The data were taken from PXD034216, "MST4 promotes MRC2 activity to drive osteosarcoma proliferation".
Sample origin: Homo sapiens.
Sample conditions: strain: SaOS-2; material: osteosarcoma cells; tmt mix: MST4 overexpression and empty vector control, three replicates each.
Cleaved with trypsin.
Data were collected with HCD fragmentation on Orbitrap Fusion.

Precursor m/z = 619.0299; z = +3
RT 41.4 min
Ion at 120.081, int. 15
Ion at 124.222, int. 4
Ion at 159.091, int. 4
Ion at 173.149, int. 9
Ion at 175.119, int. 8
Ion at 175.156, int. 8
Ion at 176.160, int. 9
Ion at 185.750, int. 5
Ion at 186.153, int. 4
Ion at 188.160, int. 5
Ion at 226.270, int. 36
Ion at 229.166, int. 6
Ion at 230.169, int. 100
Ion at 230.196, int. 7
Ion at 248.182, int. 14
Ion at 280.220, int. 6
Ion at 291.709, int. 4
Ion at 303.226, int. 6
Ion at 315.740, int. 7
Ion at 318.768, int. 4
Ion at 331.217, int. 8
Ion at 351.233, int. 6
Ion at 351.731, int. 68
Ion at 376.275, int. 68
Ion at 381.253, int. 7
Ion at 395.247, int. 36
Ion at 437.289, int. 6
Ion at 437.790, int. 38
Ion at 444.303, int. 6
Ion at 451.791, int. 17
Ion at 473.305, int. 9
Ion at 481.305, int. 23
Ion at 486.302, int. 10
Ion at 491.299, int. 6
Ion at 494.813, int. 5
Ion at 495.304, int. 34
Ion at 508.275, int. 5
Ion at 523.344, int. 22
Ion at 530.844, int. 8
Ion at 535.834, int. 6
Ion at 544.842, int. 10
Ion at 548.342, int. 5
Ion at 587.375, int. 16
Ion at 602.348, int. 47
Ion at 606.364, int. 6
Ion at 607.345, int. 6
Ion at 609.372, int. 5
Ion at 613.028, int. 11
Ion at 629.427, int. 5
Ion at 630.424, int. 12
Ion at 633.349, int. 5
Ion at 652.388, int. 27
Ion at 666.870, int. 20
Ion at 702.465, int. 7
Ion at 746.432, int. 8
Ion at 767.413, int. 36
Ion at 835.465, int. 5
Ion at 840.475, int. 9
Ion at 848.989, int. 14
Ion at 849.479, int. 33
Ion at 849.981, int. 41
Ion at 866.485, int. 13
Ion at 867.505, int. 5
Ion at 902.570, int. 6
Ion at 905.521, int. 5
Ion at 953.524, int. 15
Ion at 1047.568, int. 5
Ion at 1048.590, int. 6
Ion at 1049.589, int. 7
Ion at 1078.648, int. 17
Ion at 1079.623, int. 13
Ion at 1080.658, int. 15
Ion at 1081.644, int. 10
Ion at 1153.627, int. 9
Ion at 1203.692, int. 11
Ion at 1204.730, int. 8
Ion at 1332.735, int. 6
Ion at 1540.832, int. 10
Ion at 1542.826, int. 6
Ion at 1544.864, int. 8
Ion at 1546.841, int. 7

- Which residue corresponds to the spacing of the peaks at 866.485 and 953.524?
  The gap amounts to 87.039; the matching residue is serine (S) at residue mass 87.032.

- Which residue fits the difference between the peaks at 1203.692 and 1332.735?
  gap=129.043; residue=glutamate (E); residue mass=129.043

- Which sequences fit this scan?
  1) (tmt)-K(tmt)DSLSVN(deam)EFK(tmt) | 0.99

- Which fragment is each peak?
  - 376.275: y1
- 523.344: y2
- 652.388: y3
- 767.413: y4
- 866.485: y5
- 953.524: y6
- 1153.627: y8
- 702.465: b2
- 351.731: b2 2+
- 395.247: b3 2+
- 902.570: b4
- 451.791: b4 2+
- 495.304: b5 2+
- 544.842: b6 2+
- 1203.692: b7
- 602.348: b7 2+
- 1332.735: b8
- 666.870: b8 2+
- 1048.590: y7-H2O
- 1049.589: y7-NH3
- 486.302: b5-H2O 2+
- 535.834: b6-H2O 2+
- 613.028: precursor-H2O 3+
- 120.081: Imm-F
- 230.169: whole tag

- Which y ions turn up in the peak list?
  y1, y2, y3, y4, y5, y6 and y8.

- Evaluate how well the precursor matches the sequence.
  By calculation the m/z is 619.0308, which means an error of -1.5 ppm.

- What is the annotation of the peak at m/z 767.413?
  The signal at m/z 767.413 is annotated y4: the last 4 residues (NEFK), charge 1+.

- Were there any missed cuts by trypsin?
  1, located after K1.